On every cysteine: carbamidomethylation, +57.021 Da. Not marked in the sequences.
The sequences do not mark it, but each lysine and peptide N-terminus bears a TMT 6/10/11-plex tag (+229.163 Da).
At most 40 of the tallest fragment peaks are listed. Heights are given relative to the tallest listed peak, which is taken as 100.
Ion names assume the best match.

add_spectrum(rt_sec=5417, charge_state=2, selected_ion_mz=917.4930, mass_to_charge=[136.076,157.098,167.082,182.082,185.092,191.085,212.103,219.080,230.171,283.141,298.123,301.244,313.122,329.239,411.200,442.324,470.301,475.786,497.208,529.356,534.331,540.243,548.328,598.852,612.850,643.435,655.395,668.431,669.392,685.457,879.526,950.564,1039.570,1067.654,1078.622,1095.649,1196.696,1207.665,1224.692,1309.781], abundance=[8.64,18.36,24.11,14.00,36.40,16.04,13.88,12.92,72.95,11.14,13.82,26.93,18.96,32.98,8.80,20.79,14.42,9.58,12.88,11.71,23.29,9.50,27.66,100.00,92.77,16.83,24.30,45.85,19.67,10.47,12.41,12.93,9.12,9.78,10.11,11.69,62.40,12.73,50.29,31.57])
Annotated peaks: y1 (182.082) | y2 (313.122) | y4 (497.208) | b1 (329.239) | b2 (442.324) | b3 (529.356) | b4 (685.457) | b8 (1095.649) | b8++ (548.328) | b9 (1224.692) | b9++ (612.850) | b10++ (669.392) | b4-NH3 (668.431) | b6-NH3 (879.526) | b7-NH3 (950.564) | b7-NH3++ (475.786) | b8-NH3 (1078.622) | b9-NH3 (1207.665) | a1 (301.244) | a8 (1067.654) | a9 (1196.696) | internal-PS-CO (157.098) | internal-PS-H2O (167.082) | internal-PS (185.092) | internal-SM-CO (191.085) | internal-PN (212.103) | internal-SM (219.080) | internal-PNA (283.141) | internal-PNAQ (411.200) | internal-PNAQE (540.243) | Imm-Y (136.076) | tag ion (230.171)
Ranking:
#1 VLSRPNAQELPSMY, 0.99
Mods: only the fixed ones
Calculated monoisotopic mass: 1832.9658 Da
Mass error: +3.1 ppm
Backbone bonds with an ion: 9 of 13
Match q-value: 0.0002
Protein match: Prohibitin-2 (Phb2, O35129)
Protein's organism: Mus musculus
Termini: one end was not made by the enzyme
Order not shown by the fragments: P5-Q8, P11-S12

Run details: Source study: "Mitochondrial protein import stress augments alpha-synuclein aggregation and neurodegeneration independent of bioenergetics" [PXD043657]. Source species: Mus musculus. Experimental condition: material: spinal cord, Triton X-100 insoluble fraction; extract: 0.5% Triton X-100 insoluble fraction. Digest: trypsin. Data were collected on Orbitrap Fusion Lumos.